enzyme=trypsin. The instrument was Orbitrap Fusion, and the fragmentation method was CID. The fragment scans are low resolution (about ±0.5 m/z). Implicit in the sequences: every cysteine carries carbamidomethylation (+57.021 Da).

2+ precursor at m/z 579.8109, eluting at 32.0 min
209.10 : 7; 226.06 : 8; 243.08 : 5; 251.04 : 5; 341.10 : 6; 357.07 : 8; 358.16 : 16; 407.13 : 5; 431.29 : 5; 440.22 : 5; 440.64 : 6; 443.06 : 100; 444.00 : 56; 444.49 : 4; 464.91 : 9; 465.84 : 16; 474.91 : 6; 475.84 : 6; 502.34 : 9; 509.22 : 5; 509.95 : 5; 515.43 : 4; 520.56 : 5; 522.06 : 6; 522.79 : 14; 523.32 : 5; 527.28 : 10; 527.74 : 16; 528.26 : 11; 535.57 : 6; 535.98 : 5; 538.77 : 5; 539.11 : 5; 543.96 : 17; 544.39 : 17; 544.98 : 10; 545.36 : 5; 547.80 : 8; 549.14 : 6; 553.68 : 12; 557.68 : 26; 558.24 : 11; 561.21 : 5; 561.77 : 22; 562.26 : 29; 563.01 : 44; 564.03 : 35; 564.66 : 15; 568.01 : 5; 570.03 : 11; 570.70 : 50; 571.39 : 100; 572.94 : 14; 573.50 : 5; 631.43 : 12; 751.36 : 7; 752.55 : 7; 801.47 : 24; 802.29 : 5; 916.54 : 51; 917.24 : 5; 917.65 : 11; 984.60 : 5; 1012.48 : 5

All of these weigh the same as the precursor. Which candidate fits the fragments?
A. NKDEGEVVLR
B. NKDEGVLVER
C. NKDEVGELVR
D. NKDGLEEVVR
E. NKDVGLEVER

Final answer: D, NKDGLEEVVR. How many b and y ions match? 7 for A, 7 for B, 8 for C, 10 for D and 6 for E.

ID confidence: confident
Peak identities:
* 226.06 = b2-NH3
* 243.08 = b2
* 341.10 = b3-NH3
* 358.16 = b3
* 502.34 = y4
* 522.79 = y9(2+)
* 528.26 = b5
* 570.70 = precursor-H2O(2+)
* 631.43 = y5
* 801.47 = y7
* 802.29 = y7 isotope
* 916.54 = y8
* 984.60 = b9